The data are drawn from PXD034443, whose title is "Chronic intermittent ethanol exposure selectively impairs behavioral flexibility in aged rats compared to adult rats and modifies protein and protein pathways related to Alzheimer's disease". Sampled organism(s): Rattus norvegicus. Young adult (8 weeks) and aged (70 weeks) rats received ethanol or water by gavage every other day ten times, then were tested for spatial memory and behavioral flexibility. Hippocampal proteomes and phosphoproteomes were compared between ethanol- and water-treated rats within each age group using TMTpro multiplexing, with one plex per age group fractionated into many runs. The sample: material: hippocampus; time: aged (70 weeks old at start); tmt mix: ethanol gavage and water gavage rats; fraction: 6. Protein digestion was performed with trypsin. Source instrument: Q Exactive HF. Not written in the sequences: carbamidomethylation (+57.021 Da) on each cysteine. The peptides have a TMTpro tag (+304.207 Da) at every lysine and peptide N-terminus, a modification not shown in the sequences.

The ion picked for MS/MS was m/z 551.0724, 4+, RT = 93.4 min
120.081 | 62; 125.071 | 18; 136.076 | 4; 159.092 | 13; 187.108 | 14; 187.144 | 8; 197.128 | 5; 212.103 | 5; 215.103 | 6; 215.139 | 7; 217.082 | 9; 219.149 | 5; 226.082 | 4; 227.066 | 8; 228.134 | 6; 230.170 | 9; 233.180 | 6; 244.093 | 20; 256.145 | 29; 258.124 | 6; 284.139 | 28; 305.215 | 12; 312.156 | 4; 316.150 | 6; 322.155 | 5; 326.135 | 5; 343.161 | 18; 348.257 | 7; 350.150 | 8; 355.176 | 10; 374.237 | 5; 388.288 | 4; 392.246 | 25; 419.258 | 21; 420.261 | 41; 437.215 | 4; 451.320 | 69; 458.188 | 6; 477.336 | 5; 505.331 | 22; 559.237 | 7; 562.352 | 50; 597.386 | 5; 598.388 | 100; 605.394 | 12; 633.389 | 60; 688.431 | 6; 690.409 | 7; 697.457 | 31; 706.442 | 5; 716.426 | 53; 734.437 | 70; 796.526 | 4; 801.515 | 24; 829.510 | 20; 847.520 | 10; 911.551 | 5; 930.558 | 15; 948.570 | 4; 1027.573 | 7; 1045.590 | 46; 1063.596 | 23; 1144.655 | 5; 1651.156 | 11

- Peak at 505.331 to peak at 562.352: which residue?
  The two peaks differ by 57.021; this matches glycine (G), residue mass 57.021.

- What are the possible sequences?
  SIGATLTDVQDVVFK
Confidence in the match: confident, 99%

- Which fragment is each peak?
  451.320: y1
598.388: y2
697.457: y3
796.526: y4
911.551: y5
392.246: b1
505.331: b2
562.352: b3
633.389: b4
734.437: b5
847.520: b6
948.570: b7
1063.596: b8
716.426: b5-H2O
829.510: b6-H2O
930.558: b7-H2O
1045.590: b8-H2O
1144.655: b9-H2O
477.336: a2
605.394: a4
706.442: a5
187.108: DV-CO internal
187.144: TL-CO internal
197.128: TL-H2O internal
215.103: DV internal
215.139: TL internal
217.082: TD internal
228.134: VQ internal
244.093: QD internal
316.150: TDV internal
343.161: DVQ internal
458.188: DVQD internal
120.081: imm F
305.215: intact tag

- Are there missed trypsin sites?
  Zero missed sites.

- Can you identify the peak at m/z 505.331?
  What appears at m/z 505.331 is b2, namely the first 2 residues (SI), charge 1+.

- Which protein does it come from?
  RCG47395, isoform CRA_a (rCG_47395, A6I0I7), residues 962 to 976; it is shared, with other genes numbering 1.

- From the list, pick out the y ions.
  y1, y2, y3, y4 and y5.